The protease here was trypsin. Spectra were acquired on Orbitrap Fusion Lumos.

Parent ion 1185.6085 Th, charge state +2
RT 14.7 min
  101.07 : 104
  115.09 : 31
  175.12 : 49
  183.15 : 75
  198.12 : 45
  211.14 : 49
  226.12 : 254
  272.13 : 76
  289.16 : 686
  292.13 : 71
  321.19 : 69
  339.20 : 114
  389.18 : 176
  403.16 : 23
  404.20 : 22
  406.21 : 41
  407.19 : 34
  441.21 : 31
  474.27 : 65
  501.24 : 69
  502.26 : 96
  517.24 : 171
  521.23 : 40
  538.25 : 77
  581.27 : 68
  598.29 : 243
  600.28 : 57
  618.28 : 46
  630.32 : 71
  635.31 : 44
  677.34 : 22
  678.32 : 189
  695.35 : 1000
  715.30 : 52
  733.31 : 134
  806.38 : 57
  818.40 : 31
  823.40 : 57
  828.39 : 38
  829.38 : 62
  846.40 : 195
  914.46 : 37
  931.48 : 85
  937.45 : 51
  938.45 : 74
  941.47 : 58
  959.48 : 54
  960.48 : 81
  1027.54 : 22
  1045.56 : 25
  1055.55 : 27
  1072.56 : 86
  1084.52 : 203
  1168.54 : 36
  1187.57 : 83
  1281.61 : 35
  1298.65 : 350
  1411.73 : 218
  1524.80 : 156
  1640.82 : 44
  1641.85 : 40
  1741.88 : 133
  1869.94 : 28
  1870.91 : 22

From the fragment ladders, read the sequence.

With a charge of 2+, the precursor at m/z 1185.6085 amounts to 2369.202 Da as a neutral molecule.

y ladder, read from the C-terminal end, beginning with water plus a proton (19.018):
y1 175.12: +156.10 = R
y2 289.16: +114.04 = N
y4 501.24: +212.08 = maybe D + P; order not shown
y5 598.29: +97.05 = P
y6 695.35: +97.06 = P
y7 823.40: +128.05 = Q
y8 937.45: +114.05 = N
y9 1084.52: +147.07 = F
y11 1298.65: +214.13 = maybe L/I + T; order not shown
y12 1411.73: +113.08 = L/I
y13 1524.80: +113.07 = L/I
MH+ exceeds the last y ion by 845.41, corresponding to an unread stretch

For the b series, read from the N-terminus and start from a proton (1.007):
b2 211.14: +210.13 = maybe L/I + P; order not shown
b3 339.20: +128.06 = Q
b4 502.26: +163.06 = Y
b5 630.32: +128.06 = Q
b7 846.40: +216.08 = maybe D + T, or E + S; order not shown
b8 959.48: +113.08 = L/I
b9 1072.56: +113.08 = L/I

These steps get as far as (210.13 Da)QYQ(216.08 Da)LL(214.13 Da)FNQPP(212.08 Da)NR, leaving the gaps open. L stands for leucine or isoleucine, which have the same mass.

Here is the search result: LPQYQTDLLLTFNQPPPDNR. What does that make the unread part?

The gap of 210.13 is LP, calculated 210.137.
The gap of 216.08 is TD, calculated 216.075.
The gap of 214.13 is LT, calculated 214.132.
The gap of 212.08 is PD, calculated 212.080.
Whole peptide: calculated 2369.202 Da, measured 2369.202.

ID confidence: 99%
Labelled peaks: 175.12 (y1+), 289.16 (y2+), 501.24 (y4+), 598.29 (y5+), 695.35 (y6+), 823.40 (y7+), 937.45 (y8+), 1084.52 (y9+), 1298.65 (y11+), 1411.73 (y12+), 1524.80 (y13+), 211.14 (b2+), 339.20 (b3+), 502.26 (b4+), 630.32 (b5+), 846.40 (b7+), 959.48 (b8+), 1072.56 (b9+), 272.13 (y2-NH3+), 581.27 (y5-NH3+), 677.34 (y6-H2O+), 678.32 (y6-NH3+), 806.38 (y7-NH3+), 1168.54 (y10-NH3+), 1281.61 (y11-NH3+), 321.19 (b3-H2O+), 828.39 (b7-H2O+), 829.38 (b7-NH3+), 941.47 (b8-H2O+), 1055.55 (b9-NH3+), 183.15 (a2+), 474.27 (a4+), 818.40 (a7+), 931.48 (a8+), 198.12 (int. PQ-CO), 226.12 (int. PQ), 292.13 (int. QY), 389.18 (int. PQY), 517.24 (int. PQYQ), 521.23 (int. QYQT), 733.31 (int. PQYQTD), 101.07 (immonium Q)